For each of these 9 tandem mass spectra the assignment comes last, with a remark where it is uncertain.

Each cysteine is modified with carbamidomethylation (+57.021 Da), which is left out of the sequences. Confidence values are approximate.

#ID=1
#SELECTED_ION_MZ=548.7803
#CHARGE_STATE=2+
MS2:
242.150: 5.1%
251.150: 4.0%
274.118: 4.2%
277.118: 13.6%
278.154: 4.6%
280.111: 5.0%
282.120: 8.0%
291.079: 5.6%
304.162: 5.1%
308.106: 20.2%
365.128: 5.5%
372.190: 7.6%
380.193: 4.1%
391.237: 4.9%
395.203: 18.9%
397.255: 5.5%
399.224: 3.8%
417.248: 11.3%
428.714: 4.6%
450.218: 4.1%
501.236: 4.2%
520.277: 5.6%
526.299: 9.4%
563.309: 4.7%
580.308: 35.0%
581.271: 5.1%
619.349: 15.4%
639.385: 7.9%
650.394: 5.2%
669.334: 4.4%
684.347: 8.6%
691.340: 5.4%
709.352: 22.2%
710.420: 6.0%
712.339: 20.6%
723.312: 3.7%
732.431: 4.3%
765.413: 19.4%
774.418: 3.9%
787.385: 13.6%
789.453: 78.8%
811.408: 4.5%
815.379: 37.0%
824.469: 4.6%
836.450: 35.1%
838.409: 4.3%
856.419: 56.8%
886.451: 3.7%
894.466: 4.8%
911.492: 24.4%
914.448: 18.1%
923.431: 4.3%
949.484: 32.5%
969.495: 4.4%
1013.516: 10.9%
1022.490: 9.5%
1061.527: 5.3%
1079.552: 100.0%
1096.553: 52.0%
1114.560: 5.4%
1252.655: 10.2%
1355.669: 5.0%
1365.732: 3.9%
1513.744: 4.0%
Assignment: FCGIVEIMK, probability 0.99
Assignments: 789.45 (y7); 1096.55 (prec); 949.48 (y8); 308.11 (b2); 619.35 (y5); 520.28 (y4); 365.13 (b3); 280.11 (a2); 391.24 (y3); 278.15 (y2); 732.43 (y6); 399.22 (int GIVE)

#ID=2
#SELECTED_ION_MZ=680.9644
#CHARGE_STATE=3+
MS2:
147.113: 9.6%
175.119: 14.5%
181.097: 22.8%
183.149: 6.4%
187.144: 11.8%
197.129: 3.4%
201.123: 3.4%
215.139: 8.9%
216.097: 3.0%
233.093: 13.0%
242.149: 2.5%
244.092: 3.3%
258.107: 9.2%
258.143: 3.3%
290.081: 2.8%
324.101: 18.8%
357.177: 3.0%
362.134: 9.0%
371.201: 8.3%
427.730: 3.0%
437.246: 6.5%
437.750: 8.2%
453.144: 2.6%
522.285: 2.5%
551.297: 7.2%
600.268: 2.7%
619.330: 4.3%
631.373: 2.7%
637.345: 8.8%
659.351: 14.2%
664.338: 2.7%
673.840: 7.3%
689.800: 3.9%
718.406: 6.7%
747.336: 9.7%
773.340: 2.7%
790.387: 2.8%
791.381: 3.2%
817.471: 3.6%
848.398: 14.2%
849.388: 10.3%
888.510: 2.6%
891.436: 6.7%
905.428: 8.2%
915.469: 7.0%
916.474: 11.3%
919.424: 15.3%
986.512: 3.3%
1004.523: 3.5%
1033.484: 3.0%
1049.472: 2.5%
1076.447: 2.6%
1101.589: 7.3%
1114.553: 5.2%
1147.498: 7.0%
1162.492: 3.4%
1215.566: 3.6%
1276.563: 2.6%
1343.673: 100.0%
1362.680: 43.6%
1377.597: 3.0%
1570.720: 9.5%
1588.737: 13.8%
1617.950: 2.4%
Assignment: YCEPITNNEATFNDSHK as its M+1 isotope, probability 0.99
Assignments: 324.10 (b2); 919.42 (y8); 848.40 (y7); 747.34 (y6); 147.11 (y1); 1570.72 (y14-NH3); 371.20 (y3); 1162.49 (y10); 1377.60 (y12); 600.27 (y5); 1276.56 (y11); 453.14 (b3)

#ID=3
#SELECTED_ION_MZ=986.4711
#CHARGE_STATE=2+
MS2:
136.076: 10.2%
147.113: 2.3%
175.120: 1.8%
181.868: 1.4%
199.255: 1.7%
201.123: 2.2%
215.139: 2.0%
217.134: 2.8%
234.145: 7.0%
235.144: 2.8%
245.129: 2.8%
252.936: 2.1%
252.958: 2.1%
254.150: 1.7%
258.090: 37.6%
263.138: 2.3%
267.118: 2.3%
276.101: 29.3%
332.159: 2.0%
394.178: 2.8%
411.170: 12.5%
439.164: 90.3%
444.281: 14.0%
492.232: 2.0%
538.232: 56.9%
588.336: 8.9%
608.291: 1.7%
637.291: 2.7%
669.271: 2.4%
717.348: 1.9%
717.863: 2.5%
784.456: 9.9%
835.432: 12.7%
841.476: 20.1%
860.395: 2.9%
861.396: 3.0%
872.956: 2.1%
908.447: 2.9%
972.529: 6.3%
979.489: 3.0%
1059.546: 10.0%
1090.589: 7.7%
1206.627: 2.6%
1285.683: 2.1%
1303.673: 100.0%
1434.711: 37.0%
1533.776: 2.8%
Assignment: [Carbamyl]-TMYVMPFSMGPVGSPISK, probability 0.90
Assignments: 1303.67 (y13); 439.16 (b3); 538.23 (b4); 258.09 (b2-H2O); 1434.71 (y14); 276.10 (b2); 841.48 (y9); 444.28 (y4); 411.17 (a3); 136.08 (imm Y); 1059.55 (y11); 784.46 (y8); 588.34 (y6); 234.15 (y2); 972.53 (y10); 394.18 (int MYV); 235.14 (int YV-CO); 217.13 (int PF-CO); 245.13 (int PF); 1533.78 (y15); 1206.63 (y12); 717.86 (y14++); 669.27 (b5); 263.14 (int YV); 147.11 (y1); 201.12 (int IS); 332.16 (int PFS); 254.15 (int GPV)

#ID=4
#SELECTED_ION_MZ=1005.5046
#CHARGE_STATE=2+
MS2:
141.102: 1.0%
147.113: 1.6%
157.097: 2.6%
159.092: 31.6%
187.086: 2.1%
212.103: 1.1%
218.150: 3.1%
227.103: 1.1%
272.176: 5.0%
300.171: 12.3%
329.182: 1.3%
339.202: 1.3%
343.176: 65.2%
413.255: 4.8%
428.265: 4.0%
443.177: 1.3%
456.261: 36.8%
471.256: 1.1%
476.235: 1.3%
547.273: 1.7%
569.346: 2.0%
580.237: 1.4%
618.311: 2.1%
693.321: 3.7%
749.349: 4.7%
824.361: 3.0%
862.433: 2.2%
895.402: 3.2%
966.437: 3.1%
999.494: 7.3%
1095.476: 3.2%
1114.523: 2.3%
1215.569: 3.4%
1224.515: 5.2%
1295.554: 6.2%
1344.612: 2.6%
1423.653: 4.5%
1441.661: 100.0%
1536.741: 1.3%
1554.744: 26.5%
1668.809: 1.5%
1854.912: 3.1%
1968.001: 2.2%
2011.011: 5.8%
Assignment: [Carbamyl]-LWILPETDHLMAAEEAK, probability 0.90
Assignments: 1441.66 (y13); 343.18 (b2); 456.26 (b3); 159.09 (imm W); 1554.74 (y14); 300.17 (int WI); 999.49 (y9); 272.18 (int WI-CO); 413.26 (int WIL); 749.35 (y7); 1423.65 (y13-H2O); 428.27 (a3); 693.32 (int PETDHL); 1215.57 (y11); 218.15 (y2); 1344.61 (y12); 157.10 (b1); 1114.52 (y10); 862.43 (y8); 618.31 (y6); 569.35 (b4); 547.27 (y5); 147.11 (y1); 580.24 (int PETDH); 1536.74 (y14-H2O); 329.18 (y3-H2O); 443.18 (int PETD); 476.24 (y4); 227.10 (int PE)

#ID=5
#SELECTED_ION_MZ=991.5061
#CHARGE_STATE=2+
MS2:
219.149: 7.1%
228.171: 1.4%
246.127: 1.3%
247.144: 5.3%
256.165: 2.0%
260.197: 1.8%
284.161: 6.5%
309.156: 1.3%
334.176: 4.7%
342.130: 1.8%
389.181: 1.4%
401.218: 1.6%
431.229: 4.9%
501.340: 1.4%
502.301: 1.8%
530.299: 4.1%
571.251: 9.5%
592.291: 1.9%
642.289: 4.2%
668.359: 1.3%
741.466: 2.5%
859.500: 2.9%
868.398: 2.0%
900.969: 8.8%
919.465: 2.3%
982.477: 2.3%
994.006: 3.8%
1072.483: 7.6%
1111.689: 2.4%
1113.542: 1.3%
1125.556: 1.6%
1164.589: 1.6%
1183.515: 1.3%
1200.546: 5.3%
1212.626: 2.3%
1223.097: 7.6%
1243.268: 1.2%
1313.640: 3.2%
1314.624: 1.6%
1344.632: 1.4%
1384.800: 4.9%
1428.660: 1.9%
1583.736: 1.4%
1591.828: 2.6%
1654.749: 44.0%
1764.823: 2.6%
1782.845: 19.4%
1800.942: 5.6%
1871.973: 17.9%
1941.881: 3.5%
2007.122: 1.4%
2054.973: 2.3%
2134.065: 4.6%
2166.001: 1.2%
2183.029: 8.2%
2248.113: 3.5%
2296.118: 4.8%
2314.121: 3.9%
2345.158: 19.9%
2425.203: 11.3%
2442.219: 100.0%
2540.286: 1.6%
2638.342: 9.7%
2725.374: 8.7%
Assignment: VVKPEDIQGFFESMQAR as its M+1 isotope, probability 0.90
Assignments: 1654.75 (y14); 1782.85 (y15); 1072.48 (y9); 1200.55 (y10); 1313.64 (y11); 1764.82 (y15-H2O); 982.48 (prec-NH3++); 868.40 (y7); 592.29 (y5); 1428.66 (y12); 342.13 (int PED); 1183.52 (y10-NH3); 668.36 (b6)

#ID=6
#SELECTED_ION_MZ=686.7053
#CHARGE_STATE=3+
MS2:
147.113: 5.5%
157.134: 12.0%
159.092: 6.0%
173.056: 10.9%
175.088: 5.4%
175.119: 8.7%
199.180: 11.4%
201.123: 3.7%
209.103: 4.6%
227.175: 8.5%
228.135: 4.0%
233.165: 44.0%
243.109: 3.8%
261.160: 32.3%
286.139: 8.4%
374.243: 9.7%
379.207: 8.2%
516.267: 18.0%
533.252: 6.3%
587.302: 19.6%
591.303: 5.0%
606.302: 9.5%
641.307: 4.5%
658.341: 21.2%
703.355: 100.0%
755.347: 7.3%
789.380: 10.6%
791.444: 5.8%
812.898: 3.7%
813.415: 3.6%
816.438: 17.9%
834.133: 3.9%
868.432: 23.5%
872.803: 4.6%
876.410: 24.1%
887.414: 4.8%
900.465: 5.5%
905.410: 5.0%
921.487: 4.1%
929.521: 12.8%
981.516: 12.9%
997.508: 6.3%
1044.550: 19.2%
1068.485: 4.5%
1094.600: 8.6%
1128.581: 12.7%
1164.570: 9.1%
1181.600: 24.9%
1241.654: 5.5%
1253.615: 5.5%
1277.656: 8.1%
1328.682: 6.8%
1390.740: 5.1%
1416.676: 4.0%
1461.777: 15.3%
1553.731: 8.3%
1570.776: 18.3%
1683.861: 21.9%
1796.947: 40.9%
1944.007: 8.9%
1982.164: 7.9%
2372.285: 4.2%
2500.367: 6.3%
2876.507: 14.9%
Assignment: LFLLNQFHDILPGTCIR as its M+1 isotope, probability 0.99
Assignments: 703.36 (y6); 233.17 (a2); 1796.95 (y15); 261.16 (b2); 1181.60 (y10); 1683.86 (y14); 1044.55 (y9); 1570.78 (y13); 816.44 (y7); 929.52 (y8); 1128.58 (b9); 199.18 (int LL-CO); 374.24 (b3); 606.30 (y5); 1944.01 (y16); 175.12 (y1); 227.18 (int LL); 1328.68 (y11); 591.30 (y10++); 228.14 (int LN); 243.11 (int NQ)

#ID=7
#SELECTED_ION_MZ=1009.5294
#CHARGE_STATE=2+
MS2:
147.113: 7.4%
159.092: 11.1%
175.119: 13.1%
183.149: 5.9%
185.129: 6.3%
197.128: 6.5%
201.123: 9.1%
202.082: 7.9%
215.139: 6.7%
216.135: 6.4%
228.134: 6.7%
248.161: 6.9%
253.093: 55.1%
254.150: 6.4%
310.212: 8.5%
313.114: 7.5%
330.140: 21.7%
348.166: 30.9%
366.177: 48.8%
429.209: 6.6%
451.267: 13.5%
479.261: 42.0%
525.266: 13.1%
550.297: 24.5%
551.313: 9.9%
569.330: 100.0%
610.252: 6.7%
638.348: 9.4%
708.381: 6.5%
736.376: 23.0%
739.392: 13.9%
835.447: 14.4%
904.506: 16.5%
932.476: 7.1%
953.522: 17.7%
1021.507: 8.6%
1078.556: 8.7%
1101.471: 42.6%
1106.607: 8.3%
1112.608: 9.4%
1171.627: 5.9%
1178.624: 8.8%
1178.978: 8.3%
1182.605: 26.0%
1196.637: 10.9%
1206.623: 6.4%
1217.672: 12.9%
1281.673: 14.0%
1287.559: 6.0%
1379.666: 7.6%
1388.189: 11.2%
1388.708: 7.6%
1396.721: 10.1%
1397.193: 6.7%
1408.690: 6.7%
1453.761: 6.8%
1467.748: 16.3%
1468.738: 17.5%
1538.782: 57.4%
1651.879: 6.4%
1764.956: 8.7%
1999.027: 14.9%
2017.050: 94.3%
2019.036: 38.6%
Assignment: HDLIAWVNDTLTLNYTK as its M+1 isotope, probability 0.99
Assignments: 2017.05 (prec); 1538.78 (y13); 253.09 (b2); 366.18 (b3); 479.26 (b4); 348.17 (b3-H2O); 1182.61 (y10); 550.30 (b5); 736.38 (b6); 953.52 (y8); 1467.75 (y12); 835.45 (b7); 1281.67 (y11); 739.39 (y6); 451.27 (a4); 525.27 (y4); 159.09 (imm W); 638.35 (y5); 1764.96 (y15); 147.11 (y1); 248.16 (y2); 215.14 (int TL); 228.13 (int LN); 708.38 (a6); 197.13 (int TL-H2O); 1651.88 (y14); 185.13 (int IA)

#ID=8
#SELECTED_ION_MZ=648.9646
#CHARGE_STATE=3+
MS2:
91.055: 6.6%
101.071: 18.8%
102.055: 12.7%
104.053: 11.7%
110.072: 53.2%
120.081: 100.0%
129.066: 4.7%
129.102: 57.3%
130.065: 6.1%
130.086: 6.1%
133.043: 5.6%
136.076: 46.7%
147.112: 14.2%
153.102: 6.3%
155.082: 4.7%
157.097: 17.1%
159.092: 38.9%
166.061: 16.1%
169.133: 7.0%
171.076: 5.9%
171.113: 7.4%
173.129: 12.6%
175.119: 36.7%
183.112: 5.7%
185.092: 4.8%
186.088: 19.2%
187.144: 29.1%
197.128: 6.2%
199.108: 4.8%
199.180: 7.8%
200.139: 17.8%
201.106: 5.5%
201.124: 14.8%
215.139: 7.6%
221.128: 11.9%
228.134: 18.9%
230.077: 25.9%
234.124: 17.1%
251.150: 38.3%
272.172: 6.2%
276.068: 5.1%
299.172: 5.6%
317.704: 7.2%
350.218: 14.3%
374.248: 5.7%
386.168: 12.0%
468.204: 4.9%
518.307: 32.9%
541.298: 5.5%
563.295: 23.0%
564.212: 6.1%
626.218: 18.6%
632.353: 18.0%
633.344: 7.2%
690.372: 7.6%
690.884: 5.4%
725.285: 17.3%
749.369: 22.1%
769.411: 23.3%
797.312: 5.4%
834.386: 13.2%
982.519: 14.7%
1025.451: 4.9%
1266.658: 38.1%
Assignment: DNVGVPMGYDFWYQPR as its M+1 isotope, probability 0.65; IGIELTDSEYVVCCMR, probability 0.10
Assignments for the leading candidate: 120.08 (imm F); 136.08 (imm Y); 159.09 (imm W); 175.12 (y1); 230.08 (b2); 563.30 (y4); 749.37 (y5); 101.07 (imm Q); 386.17 (b4); 104.05 (imm M); 272.17 (y2); 564.21 (int PMGYD); 468.20 (b5-NH3)

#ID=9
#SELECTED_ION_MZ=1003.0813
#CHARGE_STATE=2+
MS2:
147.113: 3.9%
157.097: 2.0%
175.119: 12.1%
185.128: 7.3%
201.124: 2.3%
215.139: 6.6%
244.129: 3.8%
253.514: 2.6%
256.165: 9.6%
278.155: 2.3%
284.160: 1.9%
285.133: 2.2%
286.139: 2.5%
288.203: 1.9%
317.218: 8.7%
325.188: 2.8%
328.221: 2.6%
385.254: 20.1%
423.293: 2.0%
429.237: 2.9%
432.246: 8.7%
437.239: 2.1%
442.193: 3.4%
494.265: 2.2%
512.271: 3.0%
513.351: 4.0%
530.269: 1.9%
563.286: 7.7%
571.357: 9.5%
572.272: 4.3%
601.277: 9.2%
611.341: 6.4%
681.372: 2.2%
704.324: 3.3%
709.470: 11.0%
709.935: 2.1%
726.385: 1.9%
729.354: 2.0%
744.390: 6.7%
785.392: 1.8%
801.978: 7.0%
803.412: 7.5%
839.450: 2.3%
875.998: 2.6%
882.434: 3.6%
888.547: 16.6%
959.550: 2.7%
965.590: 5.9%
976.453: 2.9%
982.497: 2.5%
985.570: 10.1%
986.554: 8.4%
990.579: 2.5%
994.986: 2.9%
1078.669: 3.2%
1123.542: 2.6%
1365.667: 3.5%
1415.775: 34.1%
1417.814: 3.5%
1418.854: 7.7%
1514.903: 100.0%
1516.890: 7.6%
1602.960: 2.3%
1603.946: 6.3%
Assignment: AIAFSPPEIIQQPVPIKR as its M+1 isotope, probability 0.65
Assignments: 1514.90 (y13); 175.12 (y1); 709.47 (y6); 256.17 (b3); 185.13 (b2); 965.59 (y8); 513.35 (y4); 1078.67 (y9); 325.19 (int QPV); 437.24 (int PPEI)

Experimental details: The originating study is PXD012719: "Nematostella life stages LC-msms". Taxon: Nematostella vectensis. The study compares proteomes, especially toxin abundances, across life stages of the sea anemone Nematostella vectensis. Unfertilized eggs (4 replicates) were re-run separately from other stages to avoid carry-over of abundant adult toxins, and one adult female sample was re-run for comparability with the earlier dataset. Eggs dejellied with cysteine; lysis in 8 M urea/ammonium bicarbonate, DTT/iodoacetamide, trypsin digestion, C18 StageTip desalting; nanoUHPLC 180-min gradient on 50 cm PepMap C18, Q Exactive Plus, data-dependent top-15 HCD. Proteins were digested with trypsin. Multiply charged fragments may be listed at their singly charged m/z, since the data were charge-deconvoluted.